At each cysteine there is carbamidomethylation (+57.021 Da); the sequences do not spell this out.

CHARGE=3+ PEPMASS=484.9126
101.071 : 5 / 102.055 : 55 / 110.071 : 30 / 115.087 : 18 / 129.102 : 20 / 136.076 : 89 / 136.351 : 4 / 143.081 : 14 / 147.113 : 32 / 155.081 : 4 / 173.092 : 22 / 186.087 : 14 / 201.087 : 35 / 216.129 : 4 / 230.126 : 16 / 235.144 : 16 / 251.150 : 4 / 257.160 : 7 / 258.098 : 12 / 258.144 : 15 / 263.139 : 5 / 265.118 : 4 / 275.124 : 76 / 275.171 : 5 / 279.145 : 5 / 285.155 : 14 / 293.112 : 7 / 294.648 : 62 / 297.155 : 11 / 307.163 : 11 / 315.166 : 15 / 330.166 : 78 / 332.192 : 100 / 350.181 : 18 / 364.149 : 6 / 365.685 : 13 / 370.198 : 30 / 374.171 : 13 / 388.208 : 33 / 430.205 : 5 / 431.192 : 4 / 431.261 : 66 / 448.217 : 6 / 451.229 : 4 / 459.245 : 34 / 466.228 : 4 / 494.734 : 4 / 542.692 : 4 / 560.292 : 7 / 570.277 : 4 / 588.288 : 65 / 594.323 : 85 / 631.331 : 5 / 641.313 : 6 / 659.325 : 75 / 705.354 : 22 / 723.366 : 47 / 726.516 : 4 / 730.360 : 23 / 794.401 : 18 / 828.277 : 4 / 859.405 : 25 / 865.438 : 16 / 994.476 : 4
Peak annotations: [(101.071, "Q immonium"), (102.055, "E immonium"), (110.071, "H immonium"), (115.087, "internal AA-CO"), (129.102, "y1-H2O"), (136.076, "Y immonium"), (143.081, "internal AA"), (147.113, "y1"), (173.092, "internal AE-CO"), (186.087, "internal GQ"), (201.087, "internal AE"), (230.126, "b4 2+"), (235.144, "internal YV-CO"), (251.150, "internal HL"), (257.160, "y2-H2O"), (258.144, "y2-NH3"), (263.139, "internal YV"), (265.118, "internal EY-CO"), (275.124, "b2"), (275.171, "y2"), (285.155, "internal VGQ"), (293.112, "internal EY"), (294.648, "b5 2+"), (315.166, "y3-NH3"), (330.166, "b6 2+"), (332.192, "y3"), (364.149, "internal AEY"), (365.685, "b7 2+"), (370.198, "b3-H2O"), (388.208, "b3"), (430.205, "b8 2+"), (431.261, "y4"), (448.217, "internal YVGQ"), (451.229, "internal HLAE"), (459.245, "b4"), (560.292, "a5"), (570.277, "b5-H2O"), (588.288, "b5"), (594.323, "y5"), (631.331, "a6"), (641.313, "b6-H2O"), (659.325, "b6"), (705.354, "y6-H2O"), (723.366, "y6"), (730.360, "b7"), (794.401, "y7"), (859.405, "b8"), (865.438, "y8"), (994.476, "y9")]
Proposed peptide: HHLAEAAEYVGQK
Chance of being right: 99%
PTMs: none
Formula: C64H97N19O20
Precursor error: +0.2 ppm
Matched intensity: 93%
Bond coverage: 11 of 12
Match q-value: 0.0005
Order not fixed by the main ion series: none

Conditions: The specimen is from Glycine max. Recorded for this sample: material: seed (soy ingredient); extract: Tris-HCl urea DTT PVPP buffer, tryptic digest. Cleavage enzyme: trypsin. Recorded with HCD fragmentation (instrument: Q Exactive).